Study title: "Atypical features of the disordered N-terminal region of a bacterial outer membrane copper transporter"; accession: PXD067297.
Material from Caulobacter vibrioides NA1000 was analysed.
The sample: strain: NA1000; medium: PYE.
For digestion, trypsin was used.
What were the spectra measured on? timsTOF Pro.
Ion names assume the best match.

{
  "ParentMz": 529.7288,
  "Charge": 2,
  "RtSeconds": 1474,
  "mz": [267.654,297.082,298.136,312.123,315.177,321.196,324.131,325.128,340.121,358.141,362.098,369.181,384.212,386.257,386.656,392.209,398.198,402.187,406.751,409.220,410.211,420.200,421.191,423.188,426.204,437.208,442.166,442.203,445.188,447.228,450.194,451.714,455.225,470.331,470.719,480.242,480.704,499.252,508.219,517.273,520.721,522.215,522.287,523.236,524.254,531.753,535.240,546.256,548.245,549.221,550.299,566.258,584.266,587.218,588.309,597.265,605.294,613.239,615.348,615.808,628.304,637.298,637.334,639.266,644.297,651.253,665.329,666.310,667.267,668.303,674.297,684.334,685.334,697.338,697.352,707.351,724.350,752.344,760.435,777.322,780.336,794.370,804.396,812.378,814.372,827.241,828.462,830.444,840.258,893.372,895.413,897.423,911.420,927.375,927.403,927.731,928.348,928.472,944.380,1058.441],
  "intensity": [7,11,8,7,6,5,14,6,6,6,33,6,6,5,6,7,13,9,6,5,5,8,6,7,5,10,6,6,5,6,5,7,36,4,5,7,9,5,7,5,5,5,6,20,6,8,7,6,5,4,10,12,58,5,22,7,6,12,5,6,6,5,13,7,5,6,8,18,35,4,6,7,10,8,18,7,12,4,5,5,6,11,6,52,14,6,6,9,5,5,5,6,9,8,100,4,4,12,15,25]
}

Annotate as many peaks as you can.
y3 at 398.198; y4 at 455.225; y5 at 584.266; y6 at 697.352; y7 at 812.378; y8 at 927.403; b3 at 362.098; y4-H2O at 437.208; y5-H2O at 566.258; y7-H2O at 794.370; b8-H2O at 893.372; p-H2O^2 at 520.721; p at 1058.441; EGH internal at 324.131

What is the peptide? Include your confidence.
MDDIEGHLE, 99%

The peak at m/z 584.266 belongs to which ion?
The signal at m/z 584.266 corresponds to y5, namely the last 5 residues (EGHLE), charge 1+.

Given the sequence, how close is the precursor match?
Compared with the calculated m/z (529.7266), the error amounts to +4.2 ppm.

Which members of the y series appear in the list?
y3, y4, y5, y6, y7 and y8.